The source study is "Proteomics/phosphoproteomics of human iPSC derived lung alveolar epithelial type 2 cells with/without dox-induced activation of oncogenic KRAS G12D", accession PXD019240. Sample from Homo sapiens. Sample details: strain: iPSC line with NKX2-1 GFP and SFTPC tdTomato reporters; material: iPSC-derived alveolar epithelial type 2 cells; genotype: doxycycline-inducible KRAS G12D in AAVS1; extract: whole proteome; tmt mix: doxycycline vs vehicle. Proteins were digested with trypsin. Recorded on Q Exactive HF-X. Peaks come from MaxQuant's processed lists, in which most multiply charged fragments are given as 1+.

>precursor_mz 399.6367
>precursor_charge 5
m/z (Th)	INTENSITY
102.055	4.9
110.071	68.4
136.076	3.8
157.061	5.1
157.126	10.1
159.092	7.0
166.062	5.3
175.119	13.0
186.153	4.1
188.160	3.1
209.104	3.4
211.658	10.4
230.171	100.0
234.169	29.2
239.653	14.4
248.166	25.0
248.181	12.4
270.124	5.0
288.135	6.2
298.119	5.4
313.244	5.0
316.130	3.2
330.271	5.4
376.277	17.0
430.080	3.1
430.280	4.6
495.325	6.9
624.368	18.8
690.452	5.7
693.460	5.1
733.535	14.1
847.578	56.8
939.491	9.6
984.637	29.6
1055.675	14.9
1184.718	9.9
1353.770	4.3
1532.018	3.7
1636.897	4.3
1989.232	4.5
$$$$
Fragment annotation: y(1)+ 376.277; y(2)+ 733.535; y(3)+ 847.578; y(4)+ 984.637; y(5)+ 1055.675; y(6)+ 1184.718; y(9)+ 1636.897; b(2)+ 495.325; b(2)++ 248.166; b(3)+ 624.368; b(5)+ 939.491; y(7)-NH3+ 1353.770; b(2)-NH3++ 239.653; a(1)+ 330.271; internal AH 209.104; internal EW-CO 288.135; internal EW-H2O 298.119; internal EW 316.130; immonium E 102.055; immonium H 110.071; immonium W 159.092; whole tag 230.171
Sequence: [+229.1629]-KHEWEAHNK[+229.1629]K[+229.1629], probability 0.99
Mods: a TMT 6/10/11-plex tag on the N-terminus, a TMT 6/10/11-plex tag on K9 and a TMT 6/10/11-plex tag on K10
Molecular formula: C82[13C]12H147N22[15N]3O22
Calculated mass: 1993.1466 Da
Mass error: +0.3 ppm
Explained intensity: 76%
Backbone bonds with an ion: 9 of 9
Species: Homo sapiens
Precursor neutral mass: 1993.147 Da
Stretches of unproven order: none